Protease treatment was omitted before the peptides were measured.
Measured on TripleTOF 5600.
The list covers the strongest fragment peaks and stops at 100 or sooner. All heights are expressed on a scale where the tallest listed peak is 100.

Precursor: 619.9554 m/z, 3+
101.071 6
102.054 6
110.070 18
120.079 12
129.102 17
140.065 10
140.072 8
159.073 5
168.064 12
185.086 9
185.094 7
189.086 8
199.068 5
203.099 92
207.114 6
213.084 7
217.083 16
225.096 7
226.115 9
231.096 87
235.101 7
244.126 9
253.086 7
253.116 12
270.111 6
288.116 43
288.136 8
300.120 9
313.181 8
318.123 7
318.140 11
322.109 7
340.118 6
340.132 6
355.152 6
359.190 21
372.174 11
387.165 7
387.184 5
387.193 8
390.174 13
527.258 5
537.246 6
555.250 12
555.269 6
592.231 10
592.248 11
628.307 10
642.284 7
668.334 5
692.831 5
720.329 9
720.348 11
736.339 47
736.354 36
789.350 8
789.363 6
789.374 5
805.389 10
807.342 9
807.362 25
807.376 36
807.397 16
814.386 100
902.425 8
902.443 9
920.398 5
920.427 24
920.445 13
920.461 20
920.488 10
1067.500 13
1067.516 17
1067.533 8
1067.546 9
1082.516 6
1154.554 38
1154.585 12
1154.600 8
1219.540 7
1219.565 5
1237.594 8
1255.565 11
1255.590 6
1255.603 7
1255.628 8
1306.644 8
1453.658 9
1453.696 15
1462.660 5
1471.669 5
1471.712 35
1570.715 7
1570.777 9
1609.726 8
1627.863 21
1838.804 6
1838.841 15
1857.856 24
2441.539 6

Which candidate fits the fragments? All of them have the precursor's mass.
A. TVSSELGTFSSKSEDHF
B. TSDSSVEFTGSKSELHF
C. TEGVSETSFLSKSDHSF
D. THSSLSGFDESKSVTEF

It is C, TEGVSETSFLSKSDHSF. Match counts for b and y ions: 1 for A, 1 for B, 18 for C and 1 for D.

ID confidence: confident
Matched peaks:
814.386  y15²⁺
203.099  a2
231.096  b2
736.339  y13²⁺
288.116  b3
1154.554  y10
807.362  y7
1857.856  precursor
359.190  a4
110.070  imm(H)
1067.516  y9
217.083  internal SE
390.174  y3
920.445  y8
253.116  y2
120.079  imm(F)
372.174  y3-H2O
805.389  y15-H2O²⁺
628.307  y11²⁺
592.231  y5
244.126  internal GVS
902.443  y8-H2O
226.115  internal GVS-H2O
720.329  y6
1453.658  y13-H2O
300.120  internal SET-H2O
1609.726  y15-H2O
789.350  y7-H2O
1237.594  y11-H2O
189.086  internal TS
1570.715  y14
213.084  b2-H2O
318.123  internal SET
235.101  y2-H2O
225.096  internal HS
270.111  b3-H2O
1255.590  y11
102.054  imm(E)
1471.669  y13
199.068  internal SE-H2O
692.831  y12²⁺
387.184  b4
920.398  b9-H2O
668.334  b13-H2O²⁺